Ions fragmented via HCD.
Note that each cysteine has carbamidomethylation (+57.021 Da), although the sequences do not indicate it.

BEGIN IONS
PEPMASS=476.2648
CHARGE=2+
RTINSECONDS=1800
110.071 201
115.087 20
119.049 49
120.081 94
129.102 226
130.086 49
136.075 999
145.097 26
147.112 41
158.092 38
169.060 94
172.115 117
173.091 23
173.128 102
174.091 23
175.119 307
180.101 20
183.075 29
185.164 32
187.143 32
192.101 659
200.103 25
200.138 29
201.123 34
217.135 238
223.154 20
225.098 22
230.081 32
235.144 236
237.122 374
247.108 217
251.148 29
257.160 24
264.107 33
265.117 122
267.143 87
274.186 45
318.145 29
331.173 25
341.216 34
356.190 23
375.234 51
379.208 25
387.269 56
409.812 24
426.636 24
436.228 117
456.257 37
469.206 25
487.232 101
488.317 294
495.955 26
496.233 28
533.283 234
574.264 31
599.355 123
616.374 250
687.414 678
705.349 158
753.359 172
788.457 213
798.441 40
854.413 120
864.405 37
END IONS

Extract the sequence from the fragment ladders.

The 2+ precursor at m/z 476.2648 corresponds to a neutral mass of 950.515 Da.

y ladder, read from the C-terminal end, beginning with water plus a proton (19.018):
y1 175.119: +156.101 = R
y2 274.186: +99.067 = V
y3 387.269: +113.083 = L/I
y4 488.317: +101.048 = T
y5 616.374: +128.057 = Q
y6 687.414: +71.040 = A
y7 788.457: +101.043 = T
Subtracting the last y ion from MH+: 163.07 = Y

This spectrum was matched to YTAQTLVR, which has a computed mass of 950.519 Da. Note that the steps do not separate L from I.

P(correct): 99%
Peak assignments: {"136.08": "imm. Y", "145.10": "int(TA-CO)", "158.09": "y1-NH3", "173.09": "int(TA)", "175.12": "y1", "200.10": "int(AQ)", "237.12": "a2", "247.11": "b2-H2O", "257.16": "y2-NH3", "265.12": "b2", "274.19": "y2", "318.15": "b3-H2O", "387.27": "y3", "488.32": "y4", "616.37": "y5", "687.41": "y6", "788.46": "y7"}